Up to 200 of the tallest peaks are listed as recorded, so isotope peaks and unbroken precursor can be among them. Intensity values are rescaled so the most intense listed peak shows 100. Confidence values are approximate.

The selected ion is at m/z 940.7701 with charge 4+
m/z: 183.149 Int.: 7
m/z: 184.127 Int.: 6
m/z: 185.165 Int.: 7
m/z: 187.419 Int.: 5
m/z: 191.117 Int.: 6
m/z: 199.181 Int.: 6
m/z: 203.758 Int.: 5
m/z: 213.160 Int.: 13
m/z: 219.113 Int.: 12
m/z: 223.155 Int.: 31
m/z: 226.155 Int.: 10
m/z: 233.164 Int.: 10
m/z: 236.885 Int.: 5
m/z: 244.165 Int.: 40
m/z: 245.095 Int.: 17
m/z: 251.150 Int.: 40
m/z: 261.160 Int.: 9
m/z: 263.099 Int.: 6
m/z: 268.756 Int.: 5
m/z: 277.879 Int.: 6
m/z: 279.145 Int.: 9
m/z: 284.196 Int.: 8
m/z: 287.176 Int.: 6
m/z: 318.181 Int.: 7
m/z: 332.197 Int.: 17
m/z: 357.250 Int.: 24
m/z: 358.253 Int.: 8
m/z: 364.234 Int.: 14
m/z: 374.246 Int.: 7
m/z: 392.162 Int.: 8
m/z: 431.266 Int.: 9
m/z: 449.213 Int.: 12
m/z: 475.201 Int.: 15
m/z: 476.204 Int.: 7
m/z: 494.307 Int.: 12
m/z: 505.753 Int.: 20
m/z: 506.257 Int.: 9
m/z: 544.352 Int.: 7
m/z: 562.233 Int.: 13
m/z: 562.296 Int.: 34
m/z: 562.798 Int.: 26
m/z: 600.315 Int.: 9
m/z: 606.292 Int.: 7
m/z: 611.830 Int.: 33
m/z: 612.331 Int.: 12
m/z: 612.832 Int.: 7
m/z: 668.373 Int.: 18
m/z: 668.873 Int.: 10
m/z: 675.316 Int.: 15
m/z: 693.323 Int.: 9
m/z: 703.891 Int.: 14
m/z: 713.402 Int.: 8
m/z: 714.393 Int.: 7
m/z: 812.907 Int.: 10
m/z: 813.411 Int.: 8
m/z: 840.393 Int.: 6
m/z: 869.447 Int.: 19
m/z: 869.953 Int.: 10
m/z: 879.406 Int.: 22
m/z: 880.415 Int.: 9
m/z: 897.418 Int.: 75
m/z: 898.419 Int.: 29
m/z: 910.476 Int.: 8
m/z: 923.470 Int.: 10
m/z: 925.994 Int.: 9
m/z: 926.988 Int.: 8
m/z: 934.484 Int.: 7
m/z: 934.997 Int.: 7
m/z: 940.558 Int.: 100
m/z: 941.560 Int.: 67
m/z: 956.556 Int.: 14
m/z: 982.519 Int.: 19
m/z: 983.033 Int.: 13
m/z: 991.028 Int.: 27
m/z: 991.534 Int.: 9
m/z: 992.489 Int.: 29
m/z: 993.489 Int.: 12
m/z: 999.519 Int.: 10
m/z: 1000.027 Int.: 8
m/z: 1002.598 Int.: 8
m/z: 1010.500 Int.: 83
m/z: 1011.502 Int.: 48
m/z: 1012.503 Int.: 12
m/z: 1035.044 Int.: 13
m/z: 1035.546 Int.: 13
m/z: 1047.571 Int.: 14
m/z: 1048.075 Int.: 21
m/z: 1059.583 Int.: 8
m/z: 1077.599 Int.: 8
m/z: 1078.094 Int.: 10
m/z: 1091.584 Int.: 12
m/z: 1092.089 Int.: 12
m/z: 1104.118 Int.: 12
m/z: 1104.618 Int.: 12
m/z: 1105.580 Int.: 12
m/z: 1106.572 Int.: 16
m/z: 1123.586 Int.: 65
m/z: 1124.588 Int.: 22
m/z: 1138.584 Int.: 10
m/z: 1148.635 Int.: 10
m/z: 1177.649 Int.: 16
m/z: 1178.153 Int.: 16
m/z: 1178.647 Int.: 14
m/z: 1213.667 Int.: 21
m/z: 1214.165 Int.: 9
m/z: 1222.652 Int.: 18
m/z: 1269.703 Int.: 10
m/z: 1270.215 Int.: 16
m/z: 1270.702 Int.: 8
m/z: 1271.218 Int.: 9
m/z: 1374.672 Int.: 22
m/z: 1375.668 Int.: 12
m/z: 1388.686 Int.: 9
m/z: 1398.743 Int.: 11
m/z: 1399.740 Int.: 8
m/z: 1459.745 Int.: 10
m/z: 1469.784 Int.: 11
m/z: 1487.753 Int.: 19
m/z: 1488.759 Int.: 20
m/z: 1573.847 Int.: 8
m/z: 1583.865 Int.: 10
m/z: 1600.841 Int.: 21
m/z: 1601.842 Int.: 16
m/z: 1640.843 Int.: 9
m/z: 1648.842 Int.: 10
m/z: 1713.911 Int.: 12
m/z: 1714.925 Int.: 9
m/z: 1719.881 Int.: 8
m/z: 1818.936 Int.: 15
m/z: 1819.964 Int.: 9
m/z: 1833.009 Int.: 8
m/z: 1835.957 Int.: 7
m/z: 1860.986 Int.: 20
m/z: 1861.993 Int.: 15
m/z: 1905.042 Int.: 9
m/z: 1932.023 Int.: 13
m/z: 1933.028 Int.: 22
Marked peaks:
m/z 226.155: y2-H2O
m/z 244.165: y2
m/z 284.196: internal GLL
m/z 318.181: internal IFG
m/z 332.197: internal LAF
m/z 357.250: y3
m/z 358.253: y3 13C
m/z 364.234: internal LHL
m/z 374.246: internal FLL
m/z 392.162: internal PM[Oxidation]F
m/z 431.266: internal IFGL
m/z 494.307: y4
m/z 562.233: b5-H2O
m/z 606.292: internal PM[Oxidation]FTI
m/z 675.316: b6-H2O
m/z 693.323: b6
m/z 840.393: b7
m/z 879.406: b8-H2O
m/z 880.415: b8-H2O 13C
m/z 897.418: b8
m/z 898.419: b8 13C
m/z 934.484: y15++
m/z 956.556: y8
m/z 982.519: y16-NH3++
m/z 991.028: y16++
m/z 991.534: y16++ 13C
m/z 992.489: b9-H2O
m/z 993.489: b9-H2O 13C
m/z 1010.500: b9
m/z 1011.502: b9 13C
m/z 1012.503: b9 13C2
m/z 1047.571: y17++
m/z 1048.075: y17++ 13C
m/z 1059.583: b10-CH4SO
m/z 1104.118: y18++
m/z 1104.618: y18++ 13C
m/z 1105.580: b10-H2O
m/z 1123.586: b10
m/z 1124.588: b10 13C
m/z 1177.649: y19++
m/z 1178.153: y19++ 13C
m/z 1178.647: y19++ 13C2
m/z 1222.652: b11
m/z 1269.703: y21++
Call: SPM[Oxidation]FTIFGLLVLAFLLINTYRVYDSYVLHLPK
Probability: 70%
Other candidates: PSM[Oxidation]FTIFGLLVLAFLLINTYRVYDSYVLHLPK 20%
Precursor neutral mass: 3759.051 Da

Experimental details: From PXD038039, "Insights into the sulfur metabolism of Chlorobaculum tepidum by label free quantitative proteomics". The biological material was derived from Chlorobaculum tepidum TLS. The sample: material: whole cell lysate; time: 20 hours post incubation. Proteins were digested with trypsin. Fragmentation by HCD.